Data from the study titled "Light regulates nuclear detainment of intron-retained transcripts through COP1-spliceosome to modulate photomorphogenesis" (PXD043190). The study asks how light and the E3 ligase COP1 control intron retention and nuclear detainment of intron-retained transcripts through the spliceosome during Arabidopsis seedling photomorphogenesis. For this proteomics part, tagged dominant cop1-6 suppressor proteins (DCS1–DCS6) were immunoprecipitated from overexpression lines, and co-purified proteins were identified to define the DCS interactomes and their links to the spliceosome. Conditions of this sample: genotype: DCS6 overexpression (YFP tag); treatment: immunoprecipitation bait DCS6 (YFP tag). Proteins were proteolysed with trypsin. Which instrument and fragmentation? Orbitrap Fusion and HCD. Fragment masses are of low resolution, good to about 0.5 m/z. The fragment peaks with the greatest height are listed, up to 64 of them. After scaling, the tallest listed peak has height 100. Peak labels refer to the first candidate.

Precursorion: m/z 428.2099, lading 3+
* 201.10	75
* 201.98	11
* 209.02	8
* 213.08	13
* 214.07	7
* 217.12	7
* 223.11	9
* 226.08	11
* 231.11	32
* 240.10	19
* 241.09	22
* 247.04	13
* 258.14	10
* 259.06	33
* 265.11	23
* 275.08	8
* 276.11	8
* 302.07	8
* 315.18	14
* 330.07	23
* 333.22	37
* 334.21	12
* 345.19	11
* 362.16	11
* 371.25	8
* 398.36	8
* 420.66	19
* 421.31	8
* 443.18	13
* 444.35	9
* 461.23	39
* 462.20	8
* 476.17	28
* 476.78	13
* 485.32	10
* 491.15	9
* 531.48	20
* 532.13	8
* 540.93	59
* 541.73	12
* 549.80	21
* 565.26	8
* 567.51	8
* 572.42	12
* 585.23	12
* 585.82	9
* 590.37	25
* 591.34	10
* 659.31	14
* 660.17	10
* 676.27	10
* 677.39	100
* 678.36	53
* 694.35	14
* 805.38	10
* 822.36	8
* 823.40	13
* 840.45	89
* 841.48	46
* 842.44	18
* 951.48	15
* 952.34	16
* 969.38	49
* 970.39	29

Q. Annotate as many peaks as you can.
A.
mz,ion
276.11,y2 +EK
333.22,y3 +G
461.23,y4 +K
231.11,y4++
590.37,y5 +E
677.39,y6 +S
840.45,y7 +Y
420.66,y7++
969.38,y8 +E
485.32,y8++
549.80,y9++ +E
585.23,y10++ +A
443.18,b4
822.36,b7 +YSE
258.14,y2-H2O
315.18,y3-H2O
823.40,y7-NH3
540.93,y9-H2O++
462.20,y4 isotope
591.34,y5 isotope
678.36,y6 isotope
841.48,y7 isotope
970.39,y8 isotope

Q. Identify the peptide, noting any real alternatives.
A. LAEEYSEKGEK
Est. probability: 99%
Could also be: none in contention

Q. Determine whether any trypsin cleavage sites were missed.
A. 1, namely after K8.

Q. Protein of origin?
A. Glutathione S-transferase F8, chloroplastic (GSTF8, Q96266), residues 123 to 133 (shared; other genes: 4).

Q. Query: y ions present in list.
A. y2, y3, y4, y5, y6, y7, y8, y9 and y10.